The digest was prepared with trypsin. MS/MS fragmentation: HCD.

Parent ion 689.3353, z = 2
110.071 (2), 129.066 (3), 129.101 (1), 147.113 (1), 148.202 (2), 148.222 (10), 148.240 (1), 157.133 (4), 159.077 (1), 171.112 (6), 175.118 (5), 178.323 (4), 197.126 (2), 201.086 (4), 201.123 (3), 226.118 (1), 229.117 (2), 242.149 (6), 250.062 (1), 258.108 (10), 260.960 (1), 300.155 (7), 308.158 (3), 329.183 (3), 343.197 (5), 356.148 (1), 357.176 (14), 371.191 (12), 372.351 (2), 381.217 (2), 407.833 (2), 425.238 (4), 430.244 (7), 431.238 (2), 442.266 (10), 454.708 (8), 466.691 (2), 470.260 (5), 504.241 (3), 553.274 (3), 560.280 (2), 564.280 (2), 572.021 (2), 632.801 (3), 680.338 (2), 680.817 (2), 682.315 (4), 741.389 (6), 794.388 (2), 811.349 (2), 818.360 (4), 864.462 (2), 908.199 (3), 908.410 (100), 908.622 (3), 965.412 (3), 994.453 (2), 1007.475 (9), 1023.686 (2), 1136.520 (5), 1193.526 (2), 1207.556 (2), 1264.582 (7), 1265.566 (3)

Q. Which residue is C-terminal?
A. R, arginine.

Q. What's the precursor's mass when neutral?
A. Using (m/z − 1.00728) × 2, the mass is 1376.656 Da.

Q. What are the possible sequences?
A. IGAEVPQ[+0.9840]EQYSR - 99%

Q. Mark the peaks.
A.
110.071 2 unassigned
129.066 3 internal GA
129.101 1 unassigned
147.113 1 unassigned
148.202 2 unassigned
148.222 10 unassigned
148.240 1 unassigned
157.133 4 unassigned
159.077 1 unassigned
171.112 6 b2
175.118 5 y1
178.323 4 unassigned
197.126 2 unassigned
201.086 4 internal AE
201.123 3 internal EV-CO
226.118 1 unassigned
229.117 2 internal EV
242.149 6 b3
250.062 1 unassigned
258.108 10 internal EQ
260.960 1 unassigned
300.155 7 internal AEV
308.158 3 unassigned
329.183 3 unassigned
343.197 5 a4
356.148 1 unassigned
357.176 14 internal GAEV
371.191 12 b4
372.351 2 unassigned
381.217 2 unassigned
407.833 2 unassigned
425.238 4 unassigned
430.244 7 unassigned
431.238 2 unassigned
442.266 10 a5
454.708 8 y7 2+
466.691 2 unassigned
470.260 5 b5
504.241 3 y8 2+
553.274 3 y4
560.280 2 unassigned
564.280 2 unassigned
572.021 2 unassigned
632.801 3 y11 2+
680.338 2 unassigned
680.817 2 precursor-NH3 2+
682.315 4 y5
741.389 6 unassigned
794.388 2 unassigned
811.349 2 y6
818.360 4 unassigned
864.462 2 unassigned
908.199 3 unassigned
908.410 100 y7
908.622 3 unassigned
965.412 3 unassigned
994.453 2 unassigned
1007.475 9 y8
1023.686 2 unassigned
1136.520 5 y9
1193.526 2 unassigned
1207.556 2 y10
1264.582 7 y11
1265.566 3 unassigned